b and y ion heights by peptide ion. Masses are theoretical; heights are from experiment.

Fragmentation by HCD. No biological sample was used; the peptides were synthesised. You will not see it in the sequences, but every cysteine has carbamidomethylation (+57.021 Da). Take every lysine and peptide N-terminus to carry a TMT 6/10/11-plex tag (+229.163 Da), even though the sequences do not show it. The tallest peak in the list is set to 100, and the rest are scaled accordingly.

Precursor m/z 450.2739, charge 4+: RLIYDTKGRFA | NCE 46
193.639 76 [b1++];
237.123 24 [y2];
250.181 16 [b2++];
306.723 14 [b3++];
386.271 19 [b1];
388.255 13 [b4++];
393.224 8 [y3];
404.256 5 [y5++];
445.768 100 [b5++];
450.246 31 [y4];
454.779 37 [y6++];
469.290 14 [b8+++];
496.292 9 [b6++];
499.355 10 [b2];
512.293 18 [y7++];
593.825 17 [y8++];
612.439 5 [b3];
650.367 8 [y9++];
703.432 4 [b8++];
775.503 2 [b4];
890.530 10 [b5];
991.577 4 [b6]

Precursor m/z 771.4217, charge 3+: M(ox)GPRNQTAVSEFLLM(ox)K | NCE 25
262.159 1 [y2++];
318.701 14 [y3++];
344.194 4 [b4++];
375.243 8 [y4++];
376.276 37 [y1];
377.206 3 [b1];
401.216 2 [b5++];
448.777 12 [y5++];
465.245 2 [b6++];
513.299 2 [y6++];
515.769 5 [b7++];
523.311 59 [y2];
551.287 11 [b8++];
556.815 3 [y7++];
600.821 39 [b9++];
606.349 3 [y8++];
636.395 66 [y3];
644.337 16 [b10++];
708.859 53 [b11++];
749.479 27 [y4];
756.421 8 [y11++];
782.393 67 [b12++];
838.935 100 [b13++];
895.477 70 [b14++];
940.019 3 [y14++];
968.530 9 [y15++];
968.995 25 [b15++];
1025.590 7 [y6];
1101.567 3 [b8];
1112.622 14 [y7];
1200.636 8 [b9];
1211.691 3 [y8];
1282.728 2 [y9];
1287.668 3 [b10];
1416.710 4 [b11];
1563.779 4 [b12]

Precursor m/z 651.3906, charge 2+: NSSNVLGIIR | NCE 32
175.119 100 [y1];
288.203 10 [y2];
344.213 35 [b1];
401.287 2 [y3];
431.245 13 [b2];
458.309 13 [y4];
518.277 9 [b3];
571.393 13 [y5];
632.320 33 [b4];
670.461 7 [y6];
731.389 56 [b5];
784.504 8 [y7];
844.473 36 [b6];
871.536 24 [y8];
901.494 97 [b7];
958.568 42 [y9];
1014.578 65 [b8];
1127.662 37 [b9]

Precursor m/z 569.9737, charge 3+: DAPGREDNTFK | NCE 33
345.197 4 [b1];
363.708 2 [b5++];
376.276 5 [y1];
416.234 4 [b2];
485.743 19 [b7++];
523.344 4 [y2];
542.765 1 [b8++];
570.308 100 [b4];
593.289 1 [b9++];
624.392 2 [y3];
646.843 3 [y9++];
666.823 1 [b10++];
682.362 12 [y10++];
738.435 9 [y4];
982.504 1 [y6]

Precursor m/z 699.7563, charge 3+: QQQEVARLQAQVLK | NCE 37
358.229 50 [b1];
376.276 100 [y1];
458.295 6 [y6++];
486.287 28 [b2];
489.360 67 [y2];
535.301 28 [b7++];
588.428 39 [y3];
614.346 17 [b3];
628.406 11 [y9++];
655.873 22 [b9++];
677.940 33 [y10++];
691.391 22 [b10++];
716.487 33 [y4];
742.462 22 [y11++];
743.389 50 [b4];
755.420 39 [b11++];
787.524 50 [y5];
804.955 39 [b12++];
806.491 28 [y12++];
842.457 33 [b5];
861.497 44 [b13++];
870.520 89 [y13++];
913.494 28 [b6];
915.582 22 [y6];
1028.667 22 [y7]